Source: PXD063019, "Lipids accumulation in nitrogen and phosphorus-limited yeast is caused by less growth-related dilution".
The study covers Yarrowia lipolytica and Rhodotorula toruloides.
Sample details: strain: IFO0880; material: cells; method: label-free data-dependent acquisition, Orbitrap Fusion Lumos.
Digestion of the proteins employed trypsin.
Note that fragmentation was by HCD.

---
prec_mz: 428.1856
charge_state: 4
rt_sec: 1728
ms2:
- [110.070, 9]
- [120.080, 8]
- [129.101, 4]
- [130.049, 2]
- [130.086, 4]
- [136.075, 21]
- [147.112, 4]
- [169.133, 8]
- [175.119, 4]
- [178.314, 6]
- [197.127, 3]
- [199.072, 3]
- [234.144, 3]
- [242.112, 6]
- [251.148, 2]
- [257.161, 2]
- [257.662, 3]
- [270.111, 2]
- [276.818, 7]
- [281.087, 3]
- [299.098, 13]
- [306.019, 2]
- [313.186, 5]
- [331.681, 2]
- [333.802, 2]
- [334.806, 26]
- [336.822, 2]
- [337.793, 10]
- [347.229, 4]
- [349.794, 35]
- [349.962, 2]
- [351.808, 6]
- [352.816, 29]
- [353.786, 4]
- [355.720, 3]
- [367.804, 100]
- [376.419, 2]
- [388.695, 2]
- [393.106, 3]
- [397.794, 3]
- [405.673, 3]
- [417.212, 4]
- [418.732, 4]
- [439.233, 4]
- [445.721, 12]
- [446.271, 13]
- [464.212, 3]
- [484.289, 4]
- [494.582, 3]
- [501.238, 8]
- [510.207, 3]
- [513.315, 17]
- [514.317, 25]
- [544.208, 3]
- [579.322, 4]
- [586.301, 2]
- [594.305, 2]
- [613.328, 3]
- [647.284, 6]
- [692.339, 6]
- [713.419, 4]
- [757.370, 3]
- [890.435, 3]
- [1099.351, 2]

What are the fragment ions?
136.075 -> Y immonium, 445.721 -> y_8++, 110.070 -> H immonium, 120.080 -> F immonium, 501.238 -> y_9-H2O++, 484.289 -> y_4, 129.101 -> y_1-H2O, 417.212 -> y_7++, 147.112 -> y_1, 130.086 -> y_1-NH3, 347.229 -> y_3, 613.328 -> y_5, 234.144 -> y_2, 890.435 -> y_8, 464.212 -> y_12+++, 388.695 -> y_6++

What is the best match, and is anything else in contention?
DGM[+15.9949]HFSEGGYEHISK (confidence 0.99)

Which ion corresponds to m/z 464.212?
The identity of the m/z 464.212 peak is y_12+++: the last 12 residues (HFSEGGYEHISK), charge 3+.